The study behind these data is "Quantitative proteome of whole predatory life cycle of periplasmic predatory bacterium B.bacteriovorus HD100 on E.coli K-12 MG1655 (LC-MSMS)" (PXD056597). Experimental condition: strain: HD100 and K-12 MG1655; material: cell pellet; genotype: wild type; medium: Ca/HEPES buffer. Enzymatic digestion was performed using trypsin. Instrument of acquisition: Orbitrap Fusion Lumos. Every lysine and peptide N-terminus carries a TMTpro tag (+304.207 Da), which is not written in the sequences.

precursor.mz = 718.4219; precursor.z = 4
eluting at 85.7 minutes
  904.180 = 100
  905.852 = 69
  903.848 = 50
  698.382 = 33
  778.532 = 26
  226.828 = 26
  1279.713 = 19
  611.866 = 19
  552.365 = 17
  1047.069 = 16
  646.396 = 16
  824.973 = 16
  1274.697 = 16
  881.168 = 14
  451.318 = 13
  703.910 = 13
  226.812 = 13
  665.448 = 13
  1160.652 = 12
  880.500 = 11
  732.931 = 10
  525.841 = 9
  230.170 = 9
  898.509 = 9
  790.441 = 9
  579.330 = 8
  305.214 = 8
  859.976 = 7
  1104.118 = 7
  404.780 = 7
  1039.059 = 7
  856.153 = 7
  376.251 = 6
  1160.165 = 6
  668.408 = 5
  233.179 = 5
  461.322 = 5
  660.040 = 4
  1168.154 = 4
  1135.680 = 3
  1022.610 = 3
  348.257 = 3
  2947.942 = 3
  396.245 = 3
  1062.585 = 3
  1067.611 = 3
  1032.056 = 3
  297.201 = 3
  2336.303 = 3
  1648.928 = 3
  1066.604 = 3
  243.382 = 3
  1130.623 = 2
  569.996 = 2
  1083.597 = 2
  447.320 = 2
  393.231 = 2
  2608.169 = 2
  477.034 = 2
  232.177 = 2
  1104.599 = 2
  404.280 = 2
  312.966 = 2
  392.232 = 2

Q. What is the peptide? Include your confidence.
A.
1) AKIEGDLEDRIEDILTK | almost certain

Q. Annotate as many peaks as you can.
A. cleaved tag (305.214), a1+ (348.257), b1+ (376.251), b2++ (404.780), y1+ (451.318), b3++ (461.322), b4++ (525.841), y2+ (552.365), b10+++ (579.330), b6++ (611.866), y8++ (646.396), b12+++ (660.040), y3+ (665.448), b7++ (668.408), b13+++ (698.382), y9++ (703.910), b8++ (732.931), y4+ (778.532), b9++ (790.441), y11++ (824.973), b10-NH3++ (859.976), y6+ (1022.610), y15++ (1032.056), b13++ (1047.069), y7+ (1135.680), y11+ (1648.928)

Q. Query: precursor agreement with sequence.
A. Theory gives m/z 718.4218; the error is then +0.1 ppm.

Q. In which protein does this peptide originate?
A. Flagellar M-ring protein (fliF, Q6MHY0), residues 239 to 255.

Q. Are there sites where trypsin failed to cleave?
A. The count is 2, after K2 and R10.